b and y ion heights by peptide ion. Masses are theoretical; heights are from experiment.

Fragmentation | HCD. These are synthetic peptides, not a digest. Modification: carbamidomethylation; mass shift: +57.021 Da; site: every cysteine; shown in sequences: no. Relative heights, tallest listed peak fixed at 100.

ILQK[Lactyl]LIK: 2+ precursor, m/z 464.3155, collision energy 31
147.113 60 y1
227.175 38 b2
260.197 22 y2
351.231 8 y5++
355.234 4 b3
373.281 13 y3
407.773 8 y6++
555.350 19 b4
573.397 26 y4
668.434 7 b5
701.456 100 y5
814.540 71 y6

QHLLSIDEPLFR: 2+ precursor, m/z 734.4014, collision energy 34
175.119 45 y1
266.125 35 b2
322.187 5 y2
379.209 49 b3
435.271 3 y3
492.293 4 b4
532.324 51 y4
661.367 65 y5
776.394 27 y6
889.478 21 y7
976.510 92 y8
1089.594 100 y9
1202.678 100 y10

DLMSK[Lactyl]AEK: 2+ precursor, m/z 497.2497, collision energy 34
147.113 11 y1
229.118 39 b2
276.155 9 y2
324.157 1 b5++
347.193 24 y3
360.159 1 b3
383.194 4 y6++
547.309 16 y4
634.341 76 y5
765.381 100 y6
878.465 1 y7

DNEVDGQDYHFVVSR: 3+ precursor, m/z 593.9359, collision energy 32
175.119 52 y1
230.077 98 b2
262.151 27 y2
359.120 52 b3
361.219 30 y3
372.711 14 y6++
454.243 19 y7++
458.188 8 b4
460.288 39 y4
511.756 11 y8++
575.786 4 y9++
604.296 77 y10++
607.356 64 y5
661.810 100 y11++
711.344 46 y12++
744.415 53 y6
775.865 7 y13++
907.478 25 y7
1022.505 22 y8
1207.585 4 y10
1322.612 2 y11

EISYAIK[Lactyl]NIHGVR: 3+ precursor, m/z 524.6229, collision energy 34
175.119 43 y1
234.638 3 y4++
243.134 16 b2
274.187 3 y2
331.209 51 y3
348.201 5 y6++
448.259 58 y7++
468.268 70 y4
504.801 45 y8++
540.320 56 y9++
581.352 26 y5
621.851 7 y10++
665.367 9 y11++
695.395 82 y6
895.511 100 y7
1008.595 28 y8
1079.632 31 y9

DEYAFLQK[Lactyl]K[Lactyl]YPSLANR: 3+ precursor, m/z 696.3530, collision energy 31
175.119 24 y1
245.077 37 b2
289.162 3 y2
329.188 30 y6++
360.199 8 y3
408.140 20 b3
410.719 4 y7++
473.283 7 y4
479.177 15 b4
510.777 1 y8++
560.315 16 y5
626.246 7 b5
657.368 100 y6
674.865 1 y10++
715.846 4 b10++
731.407 3 y11++
739.330 5 b6
764.372 1 b11++
807.888 1 b12++
820.431 36 y7
840.459 1 y13++
867.388 1 b7
986.512 1 y15++
1020.547 21 y8
1067.504 9 b8
1220.663 5 y9
1267.620 2 b9
1348.722 1 y10
1430.684 1 b10